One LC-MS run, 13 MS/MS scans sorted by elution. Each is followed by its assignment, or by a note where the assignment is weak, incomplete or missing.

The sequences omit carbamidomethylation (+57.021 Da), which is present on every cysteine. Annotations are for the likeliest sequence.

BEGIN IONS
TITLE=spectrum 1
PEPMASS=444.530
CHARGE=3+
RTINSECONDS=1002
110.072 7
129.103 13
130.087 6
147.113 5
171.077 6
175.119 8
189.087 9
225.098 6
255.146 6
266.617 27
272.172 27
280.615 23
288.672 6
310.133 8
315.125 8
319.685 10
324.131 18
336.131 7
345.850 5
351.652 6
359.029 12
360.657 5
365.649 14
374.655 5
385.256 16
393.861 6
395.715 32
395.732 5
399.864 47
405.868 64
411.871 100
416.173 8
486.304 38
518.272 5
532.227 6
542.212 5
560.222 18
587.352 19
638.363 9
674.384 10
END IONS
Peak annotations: 175.119 y1; 272.172 y2; 385.256 y3; 486.304 y4; 587.352 y5; 674.384 y6; 518.272 y9²⁺; 345.850 y9³⁺; 255.146 y2-NH3; 336.131 b3-H3PO4; 560.222 b5-H3PO4; 280.615 b5-H3PO4²⁺; 324.131 b6-H3PO4²⁺; 374.655 b7-H3PO4²⁺; 411.871 precursor-H3PO4³⁺; 171.077 int(ST-H2O); 189.087 int(ST); 225.098 int(HS); 110.072 imm. H
Sequence: S[+79.9663]EHSHSTTLPR, probability 90% / SEHS[+79.9663]HSTTLPR, probability 5%
Modifications: phosphorylation on S1; Elemental formula: C51H83N18O22P; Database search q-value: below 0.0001; Species: Homo sapiens

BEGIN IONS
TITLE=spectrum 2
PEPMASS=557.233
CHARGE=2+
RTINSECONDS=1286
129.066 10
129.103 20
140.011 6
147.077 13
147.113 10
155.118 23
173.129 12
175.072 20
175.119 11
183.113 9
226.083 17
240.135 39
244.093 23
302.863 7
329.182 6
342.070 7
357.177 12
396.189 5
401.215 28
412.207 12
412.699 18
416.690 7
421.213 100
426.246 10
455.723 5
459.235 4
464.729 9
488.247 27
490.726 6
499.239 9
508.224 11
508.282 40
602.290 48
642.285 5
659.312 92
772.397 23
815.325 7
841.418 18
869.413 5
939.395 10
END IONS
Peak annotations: 175.119 y1; 401.215 y3; 488.247 y4; 602.290 y5; 659.312 y6; 772.397 y7; 939.395 y8; 175.072 b2; 342.070 b3; 642.285 y6-NH3; 841.418 y8-H3PO4; 421.213 y8-H3PO4²⁺; 464.729 y9-H3PO4²⁺; 244.093 b3-H3PO4; 357.177 b4-H3PO4; 147.077 a2
Sequence: SSS[+79.9663]LGNSPER, probability 99%
Modifications: phosphorylation on S3; Elemental formula: C40H69N14O21P; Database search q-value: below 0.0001; Species: Homo sapiens

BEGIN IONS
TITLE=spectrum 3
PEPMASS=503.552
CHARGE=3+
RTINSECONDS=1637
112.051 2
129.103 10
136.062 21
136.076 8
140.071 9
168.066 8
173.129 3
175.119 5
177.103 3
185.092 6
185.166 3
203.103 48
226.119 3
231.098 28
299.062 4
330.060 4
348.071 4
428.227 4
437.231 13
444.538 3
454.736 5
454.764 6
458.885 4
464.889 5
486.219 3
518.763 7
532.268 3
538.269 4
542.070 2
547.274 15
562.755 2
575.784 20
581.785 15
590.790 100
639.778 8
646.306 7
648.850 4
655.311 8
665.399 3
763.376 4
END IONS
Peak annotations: 175.119 y1; 486.219 y8²⁺; 639.778 y11²⁺; 231.098 b2; 437.231 y8-H3PO4²⁺; 518.763 y9-H3PO4²⁺; 547.274 y10-H3PO4²⁺; 590.790 y11-H3PO4²⁺; 655.311 y12-H3PO4²⁺; 203.103 a2; 136.076 imm. Y
Sequence: TESGYGS[+79.9663]ESSLRR, probability 35% / TESGYGSES[+79.9663]SLRR, probability 30% / TESGYGSESS[+79.9663]LRR, probability 30%
Species: Homo sapiens

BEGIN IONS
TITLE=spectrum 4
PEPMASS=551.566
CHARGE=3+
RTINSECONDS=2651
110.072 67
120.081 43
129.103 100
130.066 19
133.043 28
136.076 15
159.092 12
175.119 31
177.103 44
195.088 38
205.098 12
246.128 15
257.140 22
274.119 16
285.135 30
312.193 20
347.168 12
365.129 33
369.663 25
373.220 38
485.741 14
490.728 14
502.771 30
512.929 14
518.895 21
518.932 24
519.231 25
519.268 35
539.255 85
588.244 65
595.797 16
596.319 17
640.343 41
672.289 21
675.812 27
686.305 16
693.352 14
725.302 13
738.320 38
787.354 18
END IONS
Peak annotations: 175.119 y1; 588.244 y9²⁺; 205.098 b2; 365.129 b3; 490.728 y8-H3PO4²⁺; 539.255 y9-H3PO4²⁺; 595.797 y10-H3PO4²⁺; 675.812 y11-H3PO4²⁺; 177.103 a2; 110.072 imm. H; 120.081 imm. F; 133.043 imm. C(cam)
Sequence: GFCLPPHCS[+79.9663]RGER, probability 90%
Modifications: phosphorylation on S9; Elemental formula: C65H102N23O22PS2; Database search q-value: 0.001; Species: Homo sapiens

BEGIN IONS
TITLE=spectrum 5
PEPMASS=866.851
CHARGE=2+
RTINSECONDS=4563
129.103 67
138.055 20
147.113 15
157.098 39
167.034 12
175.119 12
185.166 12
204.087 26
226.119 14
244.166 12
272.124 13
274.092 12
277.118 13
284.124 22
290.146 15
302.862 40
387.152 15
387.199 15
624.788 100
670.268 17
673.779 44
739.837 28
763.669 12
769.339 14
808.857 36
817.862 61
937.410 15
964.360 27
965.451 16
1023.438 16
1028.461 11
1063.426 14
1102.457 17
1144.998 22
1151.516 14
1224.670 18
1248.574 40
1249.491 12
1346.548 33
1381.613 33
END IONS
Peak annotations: 147.113 y1; 964.360 y8; 1063.426 y9; 1249.491 y11; 1346.548 y12; 673.779 y12²⁺; 157.098 b2; 272.124 b3; 387.152 b4; 670.268 b7; 769.339 b8; 387.199 y4-H3PO4; 965.451 y9-H3PO4; 1151.516 y11-H3PO4; 1248.574 y12-H3PO4; 624.788 y12-H3PO4²⁺; 129.103 a2; 817.862 precursor-H3PO4²⁺; 284.124 int(PGE)
Sequence: GVDDPGEVTCFAGS[+79.9663]NK, probability 98%
Modifications: phosphorylation on S14; Elemental formula: C68H106N19O30PS; Species: Homo sapiens

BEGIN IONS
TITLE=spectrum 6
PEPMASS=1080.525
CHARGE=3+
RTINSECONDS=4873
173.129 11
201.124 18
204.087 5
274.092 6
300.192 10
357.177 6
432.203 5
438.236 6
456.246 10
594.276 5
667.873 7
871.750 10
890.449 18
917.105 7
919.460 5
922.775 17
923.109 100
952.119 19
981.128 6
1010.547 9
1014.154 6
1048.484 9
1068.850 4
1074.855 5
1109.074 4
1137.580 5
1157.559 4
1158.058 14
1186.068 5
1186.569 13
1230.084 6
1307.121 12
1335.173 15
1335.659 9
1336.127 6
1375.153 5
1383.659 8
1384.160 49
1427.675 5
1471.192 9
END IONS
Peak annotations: 432.203 y3; 1010.547 y9; 667.873 y12²⁺; 1157.559 y23²⁺; 1186.068 y24²⁺; 1383.659 y29²⁺; 201.124 b2; 300.192 b3; 1335.659 b16; 1375.153 y29-NH3²⁺; 456.246 b5-H2O; 173.129 a2; 1074.855 precursor-NH3³⁺; 357.177 int(PGTT); 1186.569 y24²⁺ 13C
Sequence: TVVSSPGPGSGPGPGTTSGASS[+79.9663]PARPATPLVPCR, probability 55% / TVVSSPGPGSGPGPGTTSGAS[+79.9663]SPARPATPLVPCR, probability 10% / TVVSSPGPGSGPGPGTTS[+79.9663]GASSPARPATPLVPCR, probability 10% / TVVSSPGPGSGPGPGTT[+79.9663]SGASSPARPATPLVPCR, probability 5% / other, probability 20%
Species: Homo sapiens

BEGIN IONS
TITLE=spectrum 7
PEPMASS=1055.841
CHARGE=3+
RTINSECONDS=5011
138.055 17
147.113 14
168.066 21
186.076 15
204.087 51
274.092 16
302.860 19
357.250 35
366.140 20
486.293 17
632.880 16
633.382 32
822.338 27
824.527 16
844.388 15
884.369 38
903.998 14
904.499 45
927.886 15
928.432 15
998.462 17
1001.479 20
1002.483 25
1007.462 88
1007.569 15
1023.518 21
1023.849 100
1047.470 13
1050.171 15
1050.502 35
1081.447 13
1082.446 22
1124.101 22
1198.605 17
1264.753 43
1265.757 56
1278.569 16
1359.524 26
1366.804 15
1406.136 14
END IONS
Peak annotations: 147.113 y1; 357.250 y3; 824.527 y7; 1264.753 y11; 632.880 y11²⁺; 903.998 y16²⁺; 1359.524 b12; 822.338 b8-H3PO4; 1007.462 b19-H3PO4²⁺; 1050.171 precursor-NH3³⁺; 1050.502 precursor-NH3³⁺ 13C; 1265.757 y11 13C
Sequence: VTNHEDGS[+79.9663]PVNEPNETTPLTEPEKLPLK, probability 80% / VT[+79.9663]NHEDGSPVNEPNETTPLTEPEKLPLK, probability 10%
Species: Homo sapiens

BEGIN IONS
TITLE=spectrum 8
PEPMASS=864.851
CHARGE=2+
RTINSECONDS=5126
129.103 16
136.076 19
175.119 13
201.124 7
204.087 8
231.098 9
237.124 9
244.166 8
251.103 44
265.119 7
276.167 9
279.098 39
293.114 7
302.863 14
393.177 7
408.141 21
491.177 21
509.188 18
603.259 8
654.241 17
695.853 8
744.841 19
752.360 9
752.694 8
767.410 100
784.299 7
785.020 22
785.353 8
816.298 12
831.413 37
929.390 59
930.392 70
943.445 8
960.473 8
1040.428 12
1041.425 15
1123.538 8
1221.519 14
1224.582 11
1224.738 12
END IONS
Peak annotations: 175.119 y1; 276.167 y2; 929.390 y7; 279.098 b2; 408.141 b3; 509.188 b4; 831.413 y7-H3PO4; 1040.428 y8-NH3; 491.177 b4-H2O; 654.241 b5-H2O; 251.103 a2; 231.098 int(ET); 237.124 int(TY-CO); 265.119 int(TY); 293.114 int(YE); 393.177 int(TYQ); 136.076 imm. Y; 930.392 y7 13C; 1041.425 y8-NH3 13C
Sequence: DYETYQPFQNS[+79.9663]TR, probability 95%
Modifications: phosphorylation on S11; Elemental formula: C72H102N19O29P; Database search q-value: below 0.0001; Species: Homo sapiens

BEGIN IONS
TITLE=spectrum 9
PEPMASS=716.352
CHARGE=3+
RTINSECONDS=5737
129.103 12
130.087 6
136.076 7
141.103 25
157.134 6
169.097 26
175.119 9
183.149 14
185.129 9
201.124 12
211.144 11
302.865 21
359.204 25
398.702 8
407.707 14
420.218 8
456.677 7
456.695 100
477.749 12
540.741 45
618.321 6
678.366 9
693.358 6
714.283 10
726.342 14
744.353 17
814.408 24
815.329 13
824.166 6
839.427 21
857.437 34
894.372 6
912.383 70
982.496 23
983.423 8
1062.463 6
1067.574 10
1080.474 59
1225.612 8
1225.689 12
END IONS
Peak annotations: 175.119 y1; 359.204 y3; 714.283 y6; 815.329 y7; 912.383 y8; 456.695 y8²⁺; 983.423 y9; 1080.474 y10; 540.741 y10²⁺; 185.129 b2; 744.353 b7; 857.437 b8; 1067.574 b10; 814.408 y8-H3PO4; 894.372 y8-H2O; 407.707 y8-H3PO4²⁺; 982.496 y10-H3PO4; 1062.463 y10-H2O; 726.342 b7-H2O; 839.427 b8-H2O; 157.134 a2; 141.103 int(PA-CO); 169.097 int(PA); 183.149 int(LP-CO); 201.124 int(SL); 211.144 int(LP)
Sequence: ALEQSQSLPLPAPTSTS[+79.9663]PSR, probability 80% / ALEQSQSLPLPAPTS[+79.9663]TSPSR, probability 10% / ALEQSQSLPLPAPTST[+79.9663]SPSR, probability 5%
Species: Homo sapiens

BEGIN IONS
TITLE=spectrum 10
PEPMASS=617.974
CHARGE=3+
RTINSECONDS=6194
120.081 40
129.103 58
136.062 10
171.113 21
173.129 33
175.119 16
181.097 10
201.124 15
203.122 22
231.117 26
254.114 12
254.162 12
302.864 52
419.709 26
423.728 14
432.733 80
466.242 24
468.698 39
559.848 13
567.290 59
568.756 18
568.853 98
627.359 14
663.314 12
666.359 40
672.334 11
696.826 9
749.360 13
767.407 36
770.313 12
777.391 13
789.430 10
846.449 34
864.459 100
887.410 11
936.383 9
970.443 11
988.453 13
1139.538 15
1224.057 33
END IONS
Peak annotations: 175.119 y1; 466.242 y3; 567.290 y4; 666.359 y5; 767.407 y6; 864.459 y7; 432.733 y7²⁺; 887.410 b7; 988.453 b8; 846.449 y7-H2O; 423.728 y7-H2O²⁺; 672.334 y11-NH3²⁺; 789.430 b7-H3PO4; 970.443 b8-H2O; 173.129 int(TV-CO); 201.124 int(TV); 120.081 imm. F
Sequence: KVPS[+79.9663]FTFTPTVTYQR, probability 70% / KVPSFT[+79.9663]FTPTVTYQR, probability 30%
Species: Homo sapiens

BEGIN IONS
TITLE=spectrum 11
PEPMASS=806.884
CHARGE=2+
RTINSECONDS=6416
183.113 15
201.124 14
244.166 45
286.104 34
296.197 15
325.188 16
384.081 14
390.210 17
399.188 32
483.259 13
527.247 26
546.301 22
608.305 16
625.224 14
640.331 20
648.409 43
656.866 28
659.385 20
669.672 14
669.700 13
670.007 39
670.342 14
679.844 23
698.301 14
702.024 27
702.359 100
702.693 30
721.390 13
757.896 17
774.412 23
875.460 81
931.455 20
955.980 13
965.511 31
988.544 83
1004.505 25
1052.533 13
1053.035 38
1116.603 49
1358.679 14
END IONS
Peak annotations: 390.210 y4; 546.301 y6; 659.385 y7; 774.412 y8; 875.460 y9; 988.544 y10; 1116.603 y11; 384.081 b3; 625.224 b5; 656.866 y13-H3PO4²⁺; 286.104 b3-H3PO4; 399.188 b4-H3PO4; 527.247 b5-H3PO4; 640.331 b6-H3PO4; 757.896 precursor-H3PO4²⁺
Sequence: SDT[+79.9663]LQITDLGVSGAR, probability 55% / S[+79.9663]DTLQITDLGVSGAR, probability 45%
Species: Homo sapiens

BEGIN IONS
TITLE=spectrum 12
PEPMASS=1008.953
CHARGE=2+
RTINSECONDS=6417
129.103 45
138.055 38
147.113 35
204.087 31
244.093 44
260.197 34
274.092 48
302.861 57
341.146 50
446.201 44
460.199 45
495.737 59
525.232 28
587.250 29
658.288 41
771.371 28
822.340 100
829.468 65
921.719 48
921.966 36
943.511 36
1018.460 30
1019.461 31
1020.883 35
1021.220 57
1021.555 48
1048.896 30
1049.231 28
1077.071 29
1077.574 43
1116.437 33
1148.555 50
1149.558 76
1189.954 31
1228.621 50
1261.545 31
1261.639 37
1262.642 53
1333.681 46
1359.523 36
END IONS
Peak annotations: 147.113 y1; 1148.555 y13; 1261.639 y14; 129.103 y1-H2O; 587.250 b6-H3PO4; 658.288 b7-H3PO4; 771.371 b8-H3PO4; 1262.642 y14 13C
Sequence: GSMES[+79.9663]LALSNATGLSADGGAK, probability 55% / other, probability 45%

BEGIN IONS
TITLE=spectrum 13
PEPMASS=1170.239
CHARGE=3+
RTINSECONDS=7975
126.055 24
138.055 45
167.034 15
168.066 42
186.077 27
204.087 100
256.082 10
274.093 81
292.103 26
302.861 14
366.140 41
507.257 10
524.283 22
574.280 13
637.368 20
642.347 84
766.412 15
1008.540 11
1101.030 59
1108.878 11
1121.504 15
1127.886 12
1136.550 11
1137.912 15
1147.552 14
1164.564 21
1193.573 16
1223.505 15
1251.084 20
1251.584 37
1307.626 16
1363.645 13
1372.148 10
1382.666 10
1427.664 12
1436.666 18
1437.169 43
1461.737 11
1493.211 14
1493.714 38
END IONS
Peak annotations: 642.347 y6; 1147.552 y10; 574.280 y10²⁺; 1101.030 y21²⁺; 1136.550 y22²⁺; 1193.573 y23²⁺; 1251.084 y24²⁺; 1307.626 y25²⁺; 1372.148 y26²⁺; 1436.666 y27²⁺; 1493.211 y28²⁺; 524.283 b6; 637.368 b7; 766.412 b8; 1008.540 b10; 1363.645 y26-NH3²⁺; 1427.664 y27-H2O²⁺; 507.257 b6-NH3; 1164.564 precursor-NH3³⁺; 1251.584 y24²⁺ 13C; 1437.169 y27²⁺ 13C; 1493.714 y28²⁺ 13C
Sequence: GAGPQLLEELDNAPGSDAAELELAPART[+79.9663]PPDSVK, probability 85% / other, probability 15%
Modifications: phosphorylation on T28; Elemental formula: C147H239N40O57P; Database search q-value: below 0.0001; Species: Homo sapiens

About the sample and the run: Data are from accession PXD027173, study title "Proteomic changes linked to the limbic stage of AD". The sample was prepared from Homo sapiens. Sample details: material: brain tissue, entorhinal cortex; clinical group: Alzheimer's disease (Braak stage III-IV); extract: Fe(III)-IMAC phosphopeptide enrichment. Peptides were generated by digestion with trypsin. Instrument used: Q Exactive HF. Fragmentation used: HCD.